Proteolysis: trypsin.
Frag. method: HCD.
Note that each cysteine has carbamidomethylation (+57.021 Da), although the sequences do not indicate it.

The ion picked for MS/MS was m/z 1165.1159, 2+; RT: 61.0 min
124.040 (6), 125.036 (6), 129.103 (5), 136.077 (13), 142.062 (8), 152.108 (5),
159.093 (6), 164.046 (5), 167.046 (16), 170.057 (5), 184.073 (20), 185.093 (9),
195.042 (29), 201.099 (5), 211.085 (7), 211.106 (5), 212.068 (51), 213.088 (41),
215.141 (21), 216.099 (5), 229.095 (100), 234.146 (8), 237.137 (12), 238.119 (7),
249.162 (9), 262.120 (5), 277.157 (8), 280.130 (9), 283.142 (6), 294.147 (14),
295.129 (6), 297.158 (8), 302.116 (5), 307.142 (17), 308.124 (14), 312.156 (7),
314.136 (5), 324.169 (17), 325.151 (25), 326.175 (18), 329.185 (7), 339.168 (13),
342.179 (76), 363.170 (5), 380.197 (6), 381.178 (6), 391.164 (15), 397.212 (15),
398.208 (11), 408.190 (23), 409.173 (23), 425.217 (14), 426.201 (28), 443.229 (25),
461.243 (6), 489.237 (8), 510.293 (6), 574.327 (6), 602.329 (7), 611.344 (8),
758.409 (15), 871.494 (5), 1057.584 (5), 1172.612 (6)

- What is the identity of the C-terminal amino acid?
  Lysine, K.

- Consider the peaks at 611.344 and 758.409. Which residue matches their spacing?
  The residue mass of phenylalanine (F) is 147.068, which matches the gap of 147.065.

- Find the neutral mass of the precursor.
  2328.217 Da, obtained as 2 × (m/z − 1.00728).

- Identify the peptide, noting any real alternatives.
  NNLTPDIYLIDWIFTLYSK
ID confidence: 0.99

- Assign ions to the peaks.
  y2 234.146, y3 397.212, y4 510.293, y5 611.344, y6 758.409, y7 871.494, y8 1057.584, y9 1172.612, b2 229.095, b3 342.179, b4 443.229, y1-H2O 129.103, b2-H2O 211.085, b2-NH3 212.068, b3-H2O 324.169, b3-NH3 325.151, b4-H2O 425.217, b4-NH3 426.201, a2 201.099, int(PD-CO) 185.093, int(PD) 213.088, int(LT) 215.141, int(IY-CO) 249.162, int(IY) 277.157, int(DW) 302.116, int(TPD) 314.136, int(PDI) 326.175, int(NLT) 329.185, int(PDIY) 489.237, immonium Y 136.077, immonium W 159.093